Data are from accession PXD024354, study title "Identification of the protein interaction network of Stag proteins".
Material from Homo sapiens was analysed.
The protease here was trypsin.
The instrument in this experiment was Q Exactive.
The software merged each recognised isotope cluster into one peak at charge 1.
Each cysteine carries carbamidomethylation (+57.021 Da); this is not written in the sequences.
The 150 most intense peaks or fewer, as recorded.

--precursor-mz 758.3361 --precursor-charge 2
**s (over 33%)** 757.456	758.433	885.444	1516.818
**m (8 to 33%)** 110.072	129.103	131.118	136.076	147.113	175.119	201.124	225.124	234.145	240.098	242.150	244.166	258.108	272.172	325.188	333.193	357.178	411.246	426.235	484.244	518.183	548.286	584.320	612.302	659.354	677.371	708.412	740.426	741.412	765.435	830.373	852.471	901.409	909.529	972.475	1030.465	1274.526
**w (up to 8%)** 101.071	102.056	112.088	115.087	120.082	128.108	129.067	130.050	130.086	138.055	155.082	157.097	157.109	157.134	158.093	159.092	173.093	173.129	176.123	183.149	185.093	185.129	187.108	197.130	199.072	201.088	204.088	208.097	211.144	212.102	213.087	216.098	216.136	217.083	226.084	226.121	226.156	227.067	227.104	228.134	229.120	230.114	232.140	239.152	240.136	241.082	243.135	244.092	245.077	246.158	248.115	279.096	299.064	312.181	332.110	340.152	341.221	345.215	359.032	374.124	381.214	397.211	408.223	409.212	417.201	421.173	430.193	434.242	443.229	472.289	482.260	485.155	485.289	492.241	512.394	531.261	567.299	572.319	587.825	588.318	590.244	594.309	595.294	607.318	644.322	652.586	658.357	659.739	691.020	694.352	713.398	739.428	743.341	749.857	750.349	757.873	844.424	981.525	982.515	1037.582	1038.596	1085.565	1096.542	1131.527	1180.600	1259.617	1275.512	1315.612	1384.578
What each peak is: 147.113 y1; 234.145 y2; 397.211 y3; 484.244 y4; 612.302 y6; 743.341 y7; 830.373 y8; 901.409 y9; 1030.465 y10; 1274.526 y12; 242.150 b2; 357.178 b3; 129.103 y1-H2O; 130.086 y1-NH3; 216.136 y2-H2O; 1384.578 y13-H2O; 225.124 b2-NH3; 340.152 b3-NH3; 216.098 internal GAS; 374.124 internal DEE; 101.071 Q immonium; 102.056 E immonium; 136.076 Y immonium
Best hit: LQDEEASMGASYSK
Confidence in the match: firm
Other contenders: none found
Molecular formula: C62H98N16O26S
Theoretical neutral mass: 1514.6559 Da
Explained intensity: 20%
Bond coverage: 11 of 13
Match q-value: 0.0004
Protein: Fanconi anemia group D2 protein (FANCD2, Q9BXW9)
Protein's organism: Homo sapiens
Precursor neutral mass: 1514.658 Da